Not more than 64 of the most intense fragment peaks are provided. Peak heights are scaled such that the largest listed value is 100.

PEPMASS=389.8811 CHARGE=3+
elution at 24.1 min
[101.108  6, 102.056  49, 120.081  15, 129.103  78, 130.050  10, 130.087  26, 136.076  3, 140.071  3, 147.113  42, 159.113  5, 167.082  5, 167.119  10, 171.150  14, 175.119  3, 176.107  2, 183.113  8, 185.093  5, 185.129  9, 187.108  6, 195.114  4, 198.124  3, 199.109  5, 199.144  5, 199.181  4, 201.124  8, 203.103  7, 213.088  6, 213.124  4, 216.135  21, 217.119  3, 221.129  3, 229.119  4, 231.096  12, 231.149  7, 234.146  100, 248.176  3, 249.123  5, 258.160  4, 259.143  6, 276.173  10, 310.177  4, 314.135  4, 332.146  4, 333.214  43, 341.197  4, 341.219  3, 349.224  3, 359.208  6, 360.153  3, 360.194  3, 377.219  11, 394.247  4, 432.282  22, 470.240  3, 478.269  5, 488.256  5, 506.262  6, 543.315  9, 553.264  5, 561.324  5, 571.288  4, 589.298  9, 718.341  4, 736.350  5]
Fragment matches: 147.113 is y1 | 234.146 is y2 | 333.214 is y3 | 432.282 is y4 | 561.324 is y5 | 276.173 is b2 | 377.219 is b3 | 506.262 is b4 | 736.350 is b6 | 129.103 is y1-H2O | 130.087 is y1-NH3 | 216.135 is y2-H2O | 217.119 is y2-NH3 | 543.315 is y5-H2O | 258.160 is b2-H2O | 259.143 is b2-NH3 | 359.208 is b3-H2O | 360.194 is b3-NH3 | 488.256 is b4-H2O | 589.298 is b5-H2O | 718.341 is b6-H2O | 101.108 is a1 | 248.176 is a2 | 349.224 is a3 | 478.269 is a4 | 159.113 is internal VS-CO | 171.150 is internal VV-CO | 187.108 is internal VS | 199.144 is internal VV | 201.124 is internal EV-CO | 203.103 is internal TE-CO | 213.088 is internal TE-H2O | 221.129 is internal FT-CO | 229.119 is internal EV | 231.096 is internal TE | 249.123 is internal FT | 314.135 is internal TET-H2O | 332.146 is internal TET | 102.056 is Imm-E | 120.081 is Imm-F
Leading candidate: KFTETEVVSK
Certainty: confident, 99%
Modifications: none
Mass error: +2.7 ppm

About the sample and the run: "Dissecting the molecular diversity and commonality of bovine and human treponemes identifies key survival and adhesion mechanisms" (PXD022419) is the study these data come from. Sample details: material: cell pellet. Peptides were generated by digestion with trypsin. MS/MS acquired on Q Exactive.